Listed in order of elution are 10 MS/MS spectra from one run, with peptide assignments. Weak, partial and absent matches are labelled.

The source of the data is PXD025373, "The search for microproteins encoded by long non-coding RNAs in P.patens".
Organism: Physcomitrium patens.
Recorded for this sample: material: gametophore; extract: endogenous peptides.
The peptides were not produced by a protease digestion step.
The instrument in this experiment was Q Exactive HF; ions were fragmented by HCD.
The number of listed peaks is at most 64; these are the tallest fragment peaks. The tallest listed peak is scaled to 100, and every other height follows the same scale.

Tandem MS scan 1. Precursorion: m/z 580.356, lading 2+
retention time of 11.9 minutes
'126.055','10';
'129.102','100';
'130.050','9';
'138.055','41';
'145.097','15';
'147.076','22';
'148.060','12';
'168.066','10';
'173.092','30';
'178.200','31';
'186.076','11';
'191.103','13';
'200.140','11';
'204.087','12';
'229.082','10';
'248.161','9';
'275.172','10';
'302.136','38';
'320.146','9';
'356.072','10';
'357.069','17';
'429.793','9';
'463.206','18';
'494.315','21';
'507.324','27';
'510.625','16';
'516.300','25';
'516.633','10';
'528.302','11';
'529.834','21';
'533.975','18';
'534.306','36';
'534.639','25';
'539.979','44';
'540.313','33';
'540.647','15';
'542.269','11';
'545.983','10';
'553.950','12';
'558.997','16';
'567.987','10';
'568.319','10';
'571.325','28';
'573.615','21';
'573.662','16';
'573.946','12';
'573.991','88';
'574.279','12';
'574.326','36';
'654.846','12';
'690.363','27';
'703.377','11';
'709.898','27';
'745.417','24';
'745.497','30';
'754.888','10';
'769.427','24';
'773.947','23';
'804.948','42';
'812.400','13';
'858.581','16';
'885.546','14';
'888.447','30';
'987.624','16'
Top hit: TAEITKKLKQ [highly likely, 95%]
PTMs: none; Organism: Physcomitrium patens
Ions assigned:
147.076  y1
275.172  y2
745.497  y6
858.581  y7
429.793  y7^2
987.624  y8
494.315  y8^2
529.834  y9^2
173.092  b2
302.136  b3
885.546  b8
507.324  b9^2
130.050  y1-NH3
145.097  a2

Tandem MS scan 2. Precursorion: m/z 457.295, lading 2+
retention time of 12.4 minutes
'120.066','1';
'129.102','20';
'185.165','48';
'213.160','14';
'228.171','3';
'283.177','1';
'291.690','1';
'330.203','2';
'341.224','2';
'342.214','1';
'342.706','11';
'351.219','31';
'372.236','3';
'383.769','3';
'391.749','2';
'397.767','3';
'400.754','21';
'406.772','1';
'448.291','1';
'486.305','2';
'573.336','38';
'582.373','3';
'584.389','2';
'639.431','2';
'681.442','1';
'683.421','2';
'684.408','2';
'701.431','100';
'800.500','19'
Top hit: IVKSRPLT [almost certain, 98%]
PTMs: none; Organism: Physcomitrium patens
Ions assigned:
120.066  y1
330.203  y3
486.305  y4
573.336  y5
701.431  y6
351.219  y6^2
800.500  y7
400.754  y7^2
213.160  b2
584.389  b5
681.442  b6
341.224  b6^2
397.767  b7^2
683.421  y6-H2O
684.408  y6-NH3
342.214  y6-H2O^2
342.706  y6-NH3^2
391.749  y7-H2O^2
185.165  a2
448.291  prec-H2O^2
228.171  int(VK)
372.236  int(KSR)

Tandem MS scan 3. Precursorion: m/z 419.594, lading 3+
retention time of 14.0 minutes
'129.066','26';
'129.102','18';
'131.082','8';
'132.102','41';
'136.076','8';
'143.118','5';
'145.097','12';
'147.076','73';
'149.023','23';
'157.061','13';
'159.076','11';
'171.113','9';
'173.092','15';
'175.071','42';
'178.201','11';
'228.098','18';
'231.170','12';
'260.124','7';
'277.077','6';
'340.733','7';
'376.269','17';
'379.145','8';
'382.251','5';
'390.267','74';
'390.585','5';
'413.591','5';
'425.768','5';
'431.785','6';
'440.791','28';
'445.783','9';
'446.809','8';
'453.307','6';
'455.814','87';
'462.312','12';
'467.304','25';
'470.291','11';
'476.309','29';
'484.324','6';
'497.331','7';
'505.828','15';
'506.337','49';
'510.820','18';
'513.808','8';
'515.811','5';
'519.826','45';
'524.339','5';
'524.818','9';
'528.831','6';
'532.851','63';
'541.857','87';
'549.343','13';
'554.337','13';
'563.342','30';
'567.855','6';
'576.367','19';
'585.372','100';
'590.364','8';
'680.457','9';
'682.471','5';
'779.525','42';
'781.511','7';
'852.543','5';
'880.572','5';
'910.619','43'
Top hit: SSATPKRKVAVL [almost certain, 98%]
PTMs: none; Organism: Physcomitrium patens
Ions assigned:
132.102  y1
231.170  y2
910.619  y8
455.814  y8^2
506.337  y9^2
541.857  y10^2
585.372  y11^2
390.585  y11^3
175.071  b2
513.808  b10^2
563.342  b11^2
497.331  y9-H2O^2
532.851  y10-H2O^2
576.367  y11-H2O^2
157.061  b2-H2O
228.098  b3-H2O
554.337  b11-H2O^2
147.076  a2
413.591  prec-H2O^3
131.082  int(SA-CO)
143.118  int(VA-CO)
145.097  int(AT-CO)
159.076  int(SA)
171.113  int(VA)
173.092  int(AT)
260.124  int(SAT)
680.457  int(PKRKVA)

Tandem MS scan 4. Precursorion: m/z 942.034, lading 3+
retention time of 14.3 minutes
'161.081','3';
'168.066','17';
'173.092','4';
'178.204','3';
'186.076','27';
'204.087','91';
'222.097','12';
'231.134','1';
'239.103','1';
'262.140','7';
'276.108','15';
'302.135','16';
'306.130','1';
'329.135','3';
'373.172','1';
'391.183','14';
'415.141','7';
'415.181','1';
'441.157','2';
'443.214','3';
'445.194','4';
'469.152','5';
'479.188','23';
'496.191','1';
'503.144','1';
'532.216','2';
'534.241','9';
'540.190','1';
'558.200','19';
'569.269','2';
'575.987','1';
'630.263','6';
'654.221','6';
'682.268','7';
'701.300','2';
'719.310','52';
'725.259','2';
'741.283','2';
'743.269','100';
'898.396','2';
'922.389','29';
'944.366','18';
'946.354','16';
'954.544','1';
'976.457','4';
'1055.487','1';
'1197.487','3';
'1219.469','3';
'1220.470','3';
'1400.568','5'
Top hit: no peptide assigned

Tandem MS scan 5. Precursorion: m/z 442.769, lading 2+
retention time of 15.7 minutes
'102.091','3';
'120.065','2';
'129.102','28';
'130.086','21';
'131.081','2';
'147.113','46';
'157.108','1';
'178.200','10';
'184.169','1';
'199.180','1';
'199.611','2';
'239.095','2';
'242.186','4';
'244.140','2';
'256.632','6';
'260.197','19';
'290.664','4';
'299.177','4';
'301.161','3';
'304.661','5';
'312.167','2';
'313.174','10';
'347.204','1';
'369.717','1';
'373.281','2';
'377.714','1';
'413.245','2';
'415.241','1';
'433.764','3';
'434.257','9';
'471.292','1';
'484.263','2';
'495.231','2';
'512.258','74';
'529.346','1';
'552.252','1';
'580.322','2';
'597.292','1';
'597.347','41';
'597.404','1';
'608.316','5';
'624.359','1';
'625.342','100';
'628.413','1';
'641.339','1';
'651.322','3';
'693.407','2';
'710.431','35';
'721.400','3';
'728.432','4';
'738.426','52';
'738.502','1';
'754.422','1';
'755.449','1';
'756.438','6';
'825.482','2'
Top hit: RSGPNLLK [highly likely, 95%]
PTMs: none
Ions assigned:
147.113  y1
260.197  y2
373.281  y3
728.432  y7
244.140  b2
301.161  b3
199.611  b4^2
512.258  b5
256.632  b5^2
625.342  b6
313.174  b6^2
738.426  b7
369.717  b7^2
129.102  y1-H2O
130.086  y1-NH3
242.186  y2-H2O
495.231  b5-NH3
608.316  b6-NH3
304.661  b6-NH3^2
721.400  b7-NH3
484.263  a5
597.347  a6
710.431  a7
433.764  prec-H2O^2
434.257  prec-NH3^2

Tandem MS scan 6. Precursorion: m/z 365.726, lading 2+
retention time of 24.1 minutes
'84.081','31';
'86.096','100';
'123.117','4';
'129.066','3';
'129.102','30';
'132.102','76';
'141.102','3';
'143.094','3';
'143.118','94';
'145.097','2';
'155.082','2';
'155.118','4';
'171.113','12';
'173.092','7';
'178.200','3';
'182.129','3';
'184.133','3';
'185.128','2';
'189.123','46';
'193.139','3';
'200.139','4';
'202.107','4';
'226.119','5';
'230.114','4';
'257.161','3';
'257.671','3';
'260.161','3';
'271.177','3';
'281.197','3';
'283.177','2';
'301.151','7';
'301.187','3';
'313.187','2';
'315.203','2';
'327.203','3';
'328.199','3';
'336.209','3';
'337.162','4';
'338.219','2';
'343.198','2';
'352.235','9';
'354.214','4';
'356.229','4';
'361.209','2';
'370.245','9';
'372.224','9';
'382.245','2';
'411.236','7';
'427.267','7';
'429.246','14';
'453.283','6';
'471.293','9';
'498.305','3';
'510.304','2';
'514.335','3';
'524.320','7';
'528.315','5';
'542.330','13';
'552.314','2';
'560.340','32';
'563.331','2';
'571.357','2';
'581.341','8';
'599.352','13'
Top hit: GLKATAGL [highly likely, 90%]
PTMs: none
Ions assigned:
132.102  y1
189.123  y2
260.161  y3
361.209  y4
560.340  y6
171.113  b2
370.245  b4
471.293  b5
542.330  b6
599.352  b7
343.198  y4-H2O
281.197  b3-H2O
352.235  b4-H2O
453.283  b5-H2O
524.320  b6-H2O
581.341  b7-H2O
143.118  a2
514.335  a6
571.357  a7
129.066  int(AG)
145.097  int(AT-CO)
155.082  int(AT-H2O)
173.092  int(AT)
200.139  int(KA)
230.114  int(TAG)
283.177  int(KAT-H2O)
301.151  int(ATAG)
301.187  int(KAT)
372.224  int(KATA)
84.081  K-NH3 immonium
86.096  L/I immonium

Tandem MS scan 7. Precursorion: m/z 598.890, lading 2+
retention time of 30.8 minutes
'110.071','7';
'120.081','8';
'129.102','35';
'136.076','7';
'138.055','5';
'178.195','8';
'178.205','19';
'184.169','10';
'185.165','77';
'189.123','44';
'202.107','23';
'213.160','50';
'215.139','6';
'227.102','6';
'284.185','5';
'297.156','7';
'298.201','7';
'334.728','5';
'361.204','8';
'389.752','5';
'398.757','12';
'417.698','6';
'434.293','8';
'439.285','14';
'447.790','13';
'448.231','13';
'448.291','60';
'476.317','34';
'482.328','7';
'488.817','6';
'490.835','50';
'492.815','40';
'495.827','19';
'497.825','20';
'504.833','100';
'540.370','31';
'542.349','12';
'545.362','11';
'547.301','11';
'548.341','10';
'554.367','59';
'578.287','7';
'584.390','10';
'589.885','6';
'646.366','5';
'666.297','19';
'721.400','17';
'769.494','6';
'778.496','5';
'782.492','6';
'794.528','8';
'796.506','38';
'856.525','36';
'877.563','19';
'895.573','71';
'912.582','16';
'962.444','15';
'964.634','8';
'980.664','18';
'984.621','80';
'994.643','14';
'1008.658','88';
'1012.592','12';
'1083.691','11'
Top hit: IVKSRPLTIVA [almost certain, 99%]
PTMs: none; Organism: Physcomitrium patens
Ions assigned:
189.123  y2
769.494  y7
856.525  y8
984.621  y9
492.815  y9^2
1083.691  y10
542.349  y10^2
213.160  b2
584.390  b5
794.528  b7
895.573  b8
448.291  b8^2
1008.658  b9
504.833  b9^2
554.367  b10^2
284.185  b5-NH3^2
877.563  b8-H2O
439.285  b8-H2O^2
495.827  b9-H2O^2
545.362  b10-H2O^2
185.165  a2
980.664  a9
589.885  prec-H2O^2
215.139  int(LT)

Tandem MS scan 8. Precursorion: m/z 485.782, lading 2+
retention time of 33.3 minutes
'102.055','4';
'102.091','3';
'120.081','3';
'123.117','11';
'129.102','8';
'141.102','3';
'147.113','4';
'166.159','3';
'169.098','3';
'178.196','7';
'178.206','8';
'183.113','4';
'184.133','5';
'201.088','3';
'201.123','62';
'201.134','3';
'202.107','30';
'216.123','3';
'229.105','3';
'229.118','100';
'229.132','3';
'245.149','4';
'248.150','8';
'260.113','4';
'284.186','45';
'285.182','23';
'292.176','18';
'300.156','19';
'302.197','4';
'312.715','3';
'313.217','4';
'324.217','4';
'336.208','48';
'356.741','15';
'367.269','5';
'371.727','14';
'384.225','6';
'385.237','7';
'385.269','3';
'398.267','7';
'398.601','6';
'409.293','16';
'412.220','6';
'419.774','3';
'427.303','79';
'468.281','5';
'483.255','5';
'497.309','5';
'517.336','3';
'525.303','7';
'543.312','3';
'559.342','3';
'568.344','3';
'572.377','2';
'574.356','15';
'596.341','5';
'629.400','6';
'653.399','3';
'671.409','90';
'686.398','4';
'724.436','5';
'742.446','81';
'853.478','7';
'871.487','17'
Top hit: VEAPGSGLLK [almost certain, 98%]
PTMs: none; Organism: Physcomitrium patens
Ions assigned:
147.113  y1
517.336  y5
574.356  y6
671.409  y7
336.208  y7^2
742.446  y8
371.727  y8^2
871.487  y9
229.118  b2
300.156  b3
129.102  y1-H2O
653.399  y7-H2O
724.436  y8-H2O
853.478  y9-H2O
201.123  a2
141.102  int(AP-CO)
169.098  int(AP)
201.088  int(EA)
412.220  int(PGSGL)
525.303  int(PGSGLL)
102.055  E immonium

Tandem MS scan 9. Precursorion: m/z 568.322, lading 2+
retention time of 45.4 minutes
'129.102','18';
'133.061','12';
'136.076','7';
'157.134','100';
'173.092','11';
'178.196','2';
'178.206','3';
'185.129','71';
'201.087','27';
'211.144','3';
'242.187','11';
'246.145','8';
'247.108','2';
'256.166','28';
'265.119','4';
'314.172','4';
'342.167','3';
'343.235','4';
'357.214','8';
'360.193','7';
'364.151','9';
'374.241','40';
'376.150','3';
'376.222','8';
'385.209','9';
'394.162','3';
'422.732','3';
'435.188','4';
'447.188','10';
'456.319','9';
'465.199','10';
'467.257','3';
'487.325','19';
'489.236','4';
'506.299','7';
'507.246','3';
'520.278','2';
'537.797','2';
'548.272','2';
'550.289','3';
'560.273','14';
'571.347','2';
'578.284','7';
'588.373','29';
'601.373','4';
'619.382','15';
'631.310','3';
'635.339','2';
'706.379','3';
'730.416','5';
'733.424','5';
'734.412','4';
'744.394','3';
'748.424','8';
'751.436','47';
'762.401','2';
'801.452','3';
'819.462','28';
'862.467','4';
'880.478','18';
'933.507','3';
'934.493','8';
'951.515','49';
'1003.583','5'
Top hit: AIAEYTIKIN [almost certain, 99%]
PTMs: none; Organism: Physcomitrium patens
Ions assigned:
133.061  y1
246.145  y2
374.241  y3
487.325  y4
588.373  y5
751.436  y6
376.222  y6^2
880.478  y7
951.515  y8
185.129  b2
256.166  b3
385.209  b4
548.272  b5
762.401  b7
1003.583  b9
357.214  y3-NH3
571.347  y5-NH3
733.424  y6-H2O
734.412  y6-NH3
862.467  y7-H2O
933.507  y8-H2O
934.493  y8-NH3
467.257  y8-H2O^2
631.310  b6-H2O
744.394  b7-H2O
157.134  a2
520.278  a5
173.092  int(AE-CO)
201.087  int(AE)
242.187  int(IK)
247.108  int(YT-H2O)
265.119  int(YT)
314.172  int(IAE)
343.235  int(TIK)
364.151  int(AEY)
376.150  int(EYT-H2O)
394.162  int(EYT)
456.319  int(TIKI)
465.199  int(AEYT)
506.299  int(YTIK)
507.246  int(EYTI)
136.076  Y immonium

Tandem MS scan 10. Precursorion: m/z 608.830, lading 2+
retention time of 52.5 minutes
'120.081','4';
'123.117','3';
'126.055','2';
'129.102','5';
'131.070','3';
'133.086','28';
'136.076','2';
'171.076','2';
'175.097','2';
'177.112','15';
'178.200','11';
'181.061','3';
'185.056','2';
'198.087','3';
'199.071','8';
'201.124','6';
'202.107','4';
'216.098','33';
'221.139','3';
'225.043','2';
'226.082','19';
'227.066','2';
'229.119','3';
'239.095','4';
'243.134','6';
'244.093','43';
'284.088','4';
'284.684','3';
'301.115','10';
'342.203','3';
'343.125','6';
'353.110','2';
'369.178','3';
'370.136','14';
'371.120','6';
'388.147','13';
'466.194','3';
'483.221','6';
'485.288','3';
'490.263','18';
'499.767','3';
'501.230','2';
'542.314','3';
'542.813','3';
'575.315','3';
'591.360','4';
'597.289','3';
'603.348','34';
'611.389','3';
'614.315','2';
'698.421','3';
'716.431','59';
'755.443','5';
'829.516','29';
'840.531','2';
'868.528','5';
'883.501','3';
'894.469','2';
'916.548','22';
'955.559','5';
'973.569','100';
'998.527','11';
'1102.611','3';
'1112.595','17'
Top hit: NEGSILIRDLS [almost certain, 99%]
PTMs: none; Organism: Physcomitrium patens
Ions assigned:
490.263  y4
603.348  y5
716.431  y6
829.516  y7
916.548  y8
973.569  y9
1102.611  y10
244.093  b2
301.115  b3
388.147  b4
501.230  b5
614.315  b6
883.501  b8
998.527  b9
499.767  b9^2
201.124  y2-H2O
698.421  y6-H2O
955.559  y9-H2O
226.082  b2-H2O
227.066  b2-NH3
284.088  b3-NH3
370.136  b4-H2O
371.120  b4-NH3
483.221  b5-H2O
597.289  b6-NH3
216.098  a2
229.119  int(DL)